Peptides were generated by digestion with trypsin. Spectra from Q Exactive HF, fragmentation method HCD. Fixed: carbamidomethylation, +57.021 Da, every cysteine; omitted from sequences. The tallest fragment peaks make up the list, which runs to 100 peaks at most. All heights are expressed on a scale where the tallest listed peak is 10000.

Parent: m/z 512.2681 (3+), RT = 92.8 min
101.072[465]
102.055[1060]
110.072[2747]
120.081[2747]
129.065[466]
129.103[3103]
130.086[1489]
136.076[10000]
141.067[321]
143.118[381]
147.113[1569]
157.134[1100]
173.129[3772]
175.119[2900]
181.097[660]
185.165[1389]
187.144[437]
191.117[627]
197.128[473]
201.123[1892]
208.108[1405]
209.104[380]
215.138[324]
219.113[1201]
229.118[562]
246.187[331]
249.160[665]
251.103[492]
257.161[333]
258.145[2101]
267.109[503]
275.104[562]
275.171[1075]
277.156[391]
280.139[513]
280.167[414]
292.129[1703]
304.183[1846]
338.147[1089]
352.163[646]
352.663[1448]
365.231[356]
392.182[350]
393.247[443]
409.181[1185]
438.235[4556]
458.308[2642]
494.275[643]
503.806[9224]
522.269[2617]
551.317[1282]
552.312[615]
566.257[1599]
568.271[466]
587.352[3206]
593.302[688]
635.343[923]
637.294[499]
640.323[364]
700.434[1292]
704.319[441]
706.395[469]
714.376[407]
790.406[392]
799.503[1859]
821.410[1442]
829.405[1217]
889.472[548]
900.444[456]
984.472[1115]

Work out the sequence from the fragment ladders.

The precursor is at m/z 512.2681, its charge is 3+, and its neutral mass is 1533.782 Da.

Stepping through the y ions from the C-terminus, beginning from water plus a proton (19.018):
y1 147.113: +128.095 = K
y2 275.171: +128.058 = Q
y3 438.235: +163.064 = Y
y4 551.317: +113.082 = L/I
y5 714.376: +163.059 = Y
y6 829.405: +115.029 = D
y7 900.444: +71.039 = A
Step from the last y ion to MH+: 634.35 = an open gap

Reading the b ions from the N-terminus, with a proton (1.007) as the start:
b ion 522.269: +521.262 = an open gap
b ion 635.343: +113.074 = L/I
b ion 706.395: +71.052 = A
b ion 821.410: +115.015 = D
b ion 984.472: +163.062 = Y

That gives <521.262>LADYLYQK; these steps do not settle the rest. I and L are not distinguished.

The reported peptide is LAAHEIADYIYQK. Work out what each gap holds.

Gap 521.262 -> LAAHE (521.260)
Total: 1533.783 Da calculated, 1533.782 Da from the precursor.

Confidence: 99%
Ions assigned: 147.11 is y1 | 275.17 is y2 | 438.24 is y3 | 551.32 is y4 | 714.38 is y5 | 829.41 is y6 | 900.44 is y7 | 640.32 is y10^2 | 522.27 is b5 | 635.34 is b6 | 706.40 is b7 | 821.41 is b8 | 984.47 is b9 | 129.10 is y1-H2O | 130.09 is y1-NH3 | 257.16 is y2-H2O | 258.15 is y2-NH3 | 157.13 is a2 | 494.28 is a5 | 280.14 is AAH internal | 338.15 is AHE internal | 392.18 is DYI internal | 409.18 is AAHE internal | 568.27 is YIYQ internal | 101.07 is immonium Q | 102.06 is immonium E | 110.07 is immonium H | 136.08 is immonium Y